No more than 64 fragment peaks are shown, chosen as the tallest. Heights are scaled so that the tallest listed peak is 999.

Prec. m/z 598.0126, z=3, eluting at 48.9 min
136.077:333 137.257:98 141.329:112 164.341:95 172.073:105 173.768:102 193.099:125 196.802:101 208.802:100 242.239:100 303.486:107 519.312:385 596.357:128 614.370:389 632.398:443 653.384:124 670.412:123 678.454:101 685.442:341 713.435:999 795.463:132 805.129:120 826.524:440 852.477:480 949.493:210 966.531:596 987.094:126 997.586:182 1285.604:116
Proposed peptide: SRLVGTVLNGYLCLRK
Chance of being right: 90%
Elemental formula: C79H138N24O21S; Theoretical neutral mass: 1791.0189 Da; Neutral mass: 1791.016 Da; Residues whose order the peaks leave open: S1-T6, C13-K16
Interpreted peaks:
* 713.435 = b7
* 966.531 = y8
* 852.477 = y7
* 632.398 = y5
* 826.524 = b8
* 614.370 = b6
* 519.312 = y4
* 685.442 = a7
* 136.077 = imm Y
* 949.493 = y8-NH3
* 997.586 = b10
* 795.463 = y6
* 596.357 = b6-H2O
* 172.073 = int(NG)

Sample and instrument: Digestion: trypsin. Instrument and fragmentation method: Orbitrap Exploris 480, HCD.